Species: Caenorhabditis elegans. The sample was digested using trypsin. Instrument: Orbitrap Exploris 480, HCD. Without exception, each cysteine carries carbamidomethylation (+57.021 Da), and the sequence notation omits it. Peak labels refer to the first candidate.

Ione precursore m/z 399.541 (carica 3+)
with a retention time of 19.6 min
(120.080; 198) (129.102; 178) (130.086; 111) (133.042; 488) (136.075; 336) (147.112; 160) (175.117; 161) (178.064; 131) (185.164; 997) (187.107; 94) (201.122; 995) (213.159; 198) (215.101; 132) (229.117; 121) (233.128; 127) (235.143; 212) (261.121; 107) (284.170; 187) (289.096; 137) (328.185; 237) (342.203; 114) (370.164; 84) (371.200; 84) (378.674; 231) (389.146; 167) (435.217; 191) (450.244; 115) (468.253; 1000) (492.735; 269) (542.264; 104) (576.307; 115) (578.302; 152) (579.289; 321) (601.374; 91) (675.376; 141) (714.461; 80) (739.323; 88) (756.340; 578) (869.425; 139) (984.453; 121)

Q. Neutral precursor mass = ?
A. Applying (m/z − 1.00728) × 3 yields 1195.601 Da.

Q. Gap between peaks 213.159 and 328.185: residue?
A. The gap comes to 115.026. The residue that fits is aspartate (D), residue mass 115.027.

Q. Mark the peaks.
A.
147.112 y1 +K
284.170 y2 +H
371.200 y3 +S
468.253 y4 +P
756.340 y6 +CQ
378.674 y6++
869.425 y7 +L
435.217 y7++
984.453 y8 +D
542.264 y9++ +V
213.159 b2 +LV
328.185 b3 +D
129.102 y1-H2O
130.086 y1-NH3
450.244 y4-H2O
578.302 y5-H2O
579.289 y5-NH3
739.323 y6-NH3
370.164 y6-NH3++
185.164 a2
187.107 int. VD-CO
201.122 int. DL-CO
215.101 int. VD
229.117 int. DL
289.096 int. CQ
389.146 int. DLC
133.042 immonium C(cam)

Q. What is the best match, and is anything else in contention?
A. LVDLCQPSHK
Posterior probability: 0.99

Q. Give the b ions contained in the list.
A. b2 and b3.

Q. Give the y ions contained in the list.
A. y1, y2, y3, y4, y6, y7, y8 and y9.

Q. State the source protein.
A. Structural maintenance of chromosomes protein 1 (him-1, O01789), residues 529 to 538.